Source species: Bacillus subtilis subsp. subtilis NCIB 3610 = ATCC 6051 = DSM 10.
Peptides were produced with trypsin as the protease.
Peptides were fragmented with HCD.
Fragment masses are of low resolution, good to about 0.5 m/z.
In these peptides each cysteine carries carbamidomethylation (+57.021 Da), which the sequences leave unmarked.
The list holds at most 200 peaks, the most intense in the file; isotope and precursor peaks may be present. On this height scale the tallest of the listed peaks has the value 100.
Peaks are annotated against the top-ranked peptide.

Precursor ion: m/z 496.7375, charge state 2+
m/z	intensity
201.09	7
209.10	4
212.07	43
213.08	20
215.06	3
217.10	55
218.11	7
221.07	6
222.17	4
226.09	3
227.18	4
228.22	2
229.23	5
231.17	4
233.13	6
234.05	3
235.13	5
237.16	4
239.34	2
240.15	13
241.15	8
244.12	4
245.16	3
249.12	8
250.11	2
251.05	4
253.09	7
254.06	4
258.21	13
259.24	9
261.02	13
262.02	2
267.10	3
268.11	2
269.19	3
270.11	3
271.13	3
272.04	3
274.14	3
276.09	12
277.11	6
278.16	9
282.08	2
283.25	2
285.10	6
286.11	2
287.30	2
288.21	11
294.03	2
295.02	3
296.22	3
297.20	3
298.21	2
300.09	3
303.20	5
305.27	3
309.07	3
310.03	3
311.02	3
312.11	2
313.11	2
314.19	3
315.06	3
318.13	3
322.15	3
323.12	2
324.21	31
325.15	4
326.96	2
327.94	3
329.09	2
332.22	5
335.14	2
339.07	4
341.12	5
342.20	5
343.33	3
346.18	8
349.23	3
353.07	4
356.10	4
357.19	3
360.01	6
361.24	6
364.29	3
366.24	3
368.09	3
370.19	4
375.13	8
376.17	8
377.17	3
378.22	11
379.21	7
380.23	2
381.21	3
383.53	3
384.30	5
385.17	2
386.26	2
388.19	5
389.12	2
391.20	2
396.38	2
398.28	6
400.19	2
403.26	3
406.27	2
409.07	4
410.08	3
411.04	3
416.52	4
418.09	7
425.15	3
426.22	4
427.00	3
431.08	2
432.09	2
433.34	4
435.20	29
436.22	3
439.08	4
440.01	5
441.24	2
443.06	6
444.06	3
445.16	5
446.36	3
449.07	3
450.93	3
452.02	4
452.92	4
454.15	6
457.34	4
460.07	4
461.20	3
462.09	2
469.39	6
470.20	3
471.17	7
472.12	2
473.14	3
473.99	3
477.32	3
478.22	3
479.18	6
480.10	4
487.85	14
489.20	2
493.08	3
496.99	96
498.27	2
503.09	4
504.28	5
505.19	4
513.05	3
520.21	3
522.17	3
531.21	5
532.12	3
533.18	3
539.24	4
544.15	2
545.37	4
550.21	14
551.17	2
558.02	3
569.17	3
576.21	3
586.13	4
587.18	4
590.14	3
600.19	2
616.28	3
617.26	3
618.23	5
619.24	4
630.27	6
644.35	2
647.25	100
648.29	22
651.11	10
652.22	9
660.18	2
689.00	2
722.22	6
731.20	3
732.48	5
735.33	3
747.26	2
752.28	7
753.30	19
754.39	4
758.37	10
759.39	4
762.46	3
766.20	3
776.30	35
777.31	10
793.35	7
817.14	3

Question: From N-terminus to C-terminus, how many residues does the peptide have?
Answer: 8 amino acid residues.

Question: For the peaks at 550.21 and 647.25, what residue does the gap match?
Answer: The gap equals 97.04 and corresponds to proline (P), which has a residue mass of 97.05.

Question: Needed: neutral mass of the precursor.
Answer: In daltons, 991.460, from (m/z − 1.00728) × 2.

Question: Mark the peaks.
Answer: y2 +IR 288.21, y3 +F 435.20, y4 +D 550.21, y4++ 276.09, y5 +P 647.25, y5++ 324.21, y6 +E 776.30, b2 +SE 217.10, b4 +EP 443.06, y6-H2O 758.37, precursor-H2O++ 487.85, y3 M+1 436.22, y4 M+1 551.17, y5 M+1 648.29, y6 M+1 777.31

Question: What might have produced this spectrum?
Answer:
1. SEEPDFIR (confidence 0.99)

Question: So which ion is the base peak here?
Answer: m/z 647.25 is y5: the last 5 residues (PDFIR), charge 1+.